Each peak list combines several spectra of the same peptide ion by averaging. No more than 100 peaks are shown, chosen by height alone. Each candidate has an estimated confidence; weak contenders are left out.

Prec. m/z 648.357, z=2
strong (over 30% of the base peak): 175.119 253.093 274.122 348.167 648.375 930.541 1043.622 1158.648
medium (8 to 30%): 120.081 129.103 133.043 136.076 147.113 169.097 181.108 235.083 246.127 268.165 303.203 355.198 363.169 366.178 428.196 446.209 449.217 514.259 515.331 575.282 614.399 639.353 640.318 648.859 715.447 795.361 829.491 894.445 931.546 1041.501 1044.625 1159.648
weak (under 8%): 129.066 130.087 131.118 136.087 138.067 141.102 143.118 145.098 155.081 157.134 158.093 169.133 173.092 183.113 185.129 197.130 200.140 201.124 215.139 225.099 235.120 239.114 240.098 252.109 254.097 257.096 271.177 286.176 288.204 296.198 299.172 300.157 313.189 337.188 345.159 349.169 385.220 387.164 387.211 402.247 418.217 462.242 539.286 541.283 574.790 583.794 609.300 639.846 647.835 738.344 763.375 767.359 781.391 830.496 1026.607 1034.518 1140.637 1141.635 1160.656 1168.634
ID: HDLTNTVINLR (99%)
Molecular formula: C55H94N18O18
Theoretical neutral mass: 1294.6993 Da
Intensity explained: 50%
Bond coverage: 10 of 10
Residues the ladder does not order: none
Labelled peaks: 175.12 [y1], 288.20 [y2], 402.25 [y3], 515.33 [y4], 614.40 [y5], 715.45 [y6], 829.49 [y7], 930.54 [y8], 1043.62 [y9], 1158.65 [y10], 253.09 [b2], 366.18 [b3], 781.39 [b7], 158.09 [y1-NH3], 271.18 [y2-NH3], 385.22 [y3-NH3], 1140.64 [y10-H2O], 235.08 [b2-H2O], 348.17 [b3-H2O], 449.22 [b4-H2O], 763.38 [b7-H2O], 225.10 [a2], 639.35 [p-H2O++], 639.85 [p-NH3++], 183.11 [int(TV-H2O)], 197.13 [int(LT-H2O)], 201.12 [int(TV)], 215.14 [int(LT)], 254.10 [b2 isotope], 349.17 [b3-H2O isotope], 830.50 [y7 isotope], 931.55 [y8 isotope], 1044.63 [y9 isotope], 1159.65 [y10 isotope], 1160.66 [y10 2nd isotope]

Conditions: In terms of species, the sample is from Escherichia coli. Acquired with HCD fragmentation.